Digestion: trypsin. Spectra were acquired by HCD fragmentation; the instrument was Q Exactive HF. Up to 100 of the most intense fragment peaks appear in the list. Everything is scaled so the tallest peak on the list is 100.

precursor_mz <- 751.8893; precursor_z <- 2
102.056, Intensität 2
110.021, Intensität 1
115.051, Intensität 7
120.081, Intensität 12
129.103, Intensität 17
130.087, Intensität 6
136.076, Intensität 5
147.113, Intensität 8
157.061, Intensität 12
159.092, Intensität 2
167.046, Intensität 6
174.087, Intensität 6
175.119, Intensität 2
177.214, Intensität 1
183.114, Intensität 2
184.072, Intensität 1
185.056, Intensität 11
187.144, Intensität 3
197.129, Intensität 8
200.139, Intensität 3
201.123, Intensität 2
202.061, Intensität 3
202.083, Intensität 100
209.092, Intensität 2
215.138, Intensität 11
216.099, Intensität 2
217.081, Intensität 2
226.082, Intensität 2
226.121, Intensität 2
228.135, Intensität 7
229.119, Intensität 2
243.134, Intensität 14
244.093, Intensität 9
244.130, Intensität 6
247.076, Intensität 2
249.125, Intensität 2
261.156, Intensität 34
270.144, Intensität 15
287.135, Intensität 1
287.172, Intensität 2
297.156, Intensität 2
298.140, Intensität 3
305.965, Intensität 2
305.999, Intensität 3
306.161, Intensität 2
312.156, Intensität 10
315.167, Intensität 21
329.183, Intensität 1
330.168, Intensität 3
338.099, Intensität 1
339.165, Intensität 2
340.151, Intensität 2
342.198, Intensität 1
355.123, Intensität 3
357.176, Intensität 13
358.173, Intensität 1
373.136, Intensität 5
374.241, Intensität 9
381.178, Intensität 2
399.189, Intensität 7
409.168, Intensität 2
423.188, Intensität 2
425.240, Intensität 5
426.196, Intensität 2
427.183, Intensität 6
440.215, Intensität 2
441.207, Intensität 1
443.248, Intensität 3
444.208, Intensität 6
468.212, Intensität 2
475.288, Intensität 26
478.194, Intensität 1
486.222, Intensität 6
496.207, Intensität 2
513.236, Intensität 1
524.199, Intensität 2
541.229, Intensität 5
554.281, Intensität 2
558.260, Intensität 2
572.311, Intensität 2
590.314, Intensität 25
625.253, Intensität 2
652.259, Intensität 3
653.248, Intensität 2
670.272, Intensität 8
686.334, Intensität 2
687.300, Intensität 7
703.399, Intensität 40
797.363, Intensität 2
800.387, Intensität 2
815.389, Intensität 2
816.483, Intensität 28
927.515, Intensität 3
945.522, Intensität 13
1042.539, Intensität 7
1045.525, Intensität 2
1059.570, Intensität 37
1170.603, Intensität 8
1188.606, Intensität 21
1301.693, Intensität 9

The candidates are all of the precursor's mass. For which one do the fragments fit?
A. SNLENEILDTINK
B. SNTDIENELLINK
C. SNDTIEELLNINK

Result: A, SNLENEILDTINK.

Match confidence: near certain, 99%
Fragment matches: 102.06: imm E; 129.10: y1-H2O; 130.09: y1-NH3; 147.11: y1; 174.09: a2; 184.07: b2-H2O; 185.06: b2-NH3; 187.14: internal TI-CO; 197.13: internal TI-H2O; 200.14: internal NL-CO; 201.12: internal LD-CO; 202.08: b2; 215.14: internal TI; 216.10: internal EN-CO; 217.08: internal DT; 226.08: internal EN-H2O; 228.14: internal NL; 229.12: internal LD; 243.13: internal LE; 244.09: internal EN; 244.13: y2-NH3; 261.16: y2; 287.17: a3; 297.16: b3-H2O; 298.14: b3-NH3; 312.16: internal LDT-H2O; 315.17: b3; 329.18: internal TIN; 330.17: internal LDT; 339.17: internal NLE-H2O; 355.12: internal ENE-H2O; 357.18: internal NLE; 373.14: internal ENE; 374.24: y3; 426.20: b4-H2O; 427.18: b4-NH3; 443.25: internal ILDT; 444.21: b4; 475.29: y4; 486.22: internal LENE; 541.23: b5-NH3; 572.31: y5-H2O; 590.31: y5; 670.27: b6-NH3; 687.30: b6; 703.40: y6; 800.39: b7; 816.48: y7; 927.52: y8-H2O; 945.52: y8; 1042.54: y9-NH3; 1059.57: y9; 1170.60: y10-H2O; 1188.61: y10; 1301.69: y11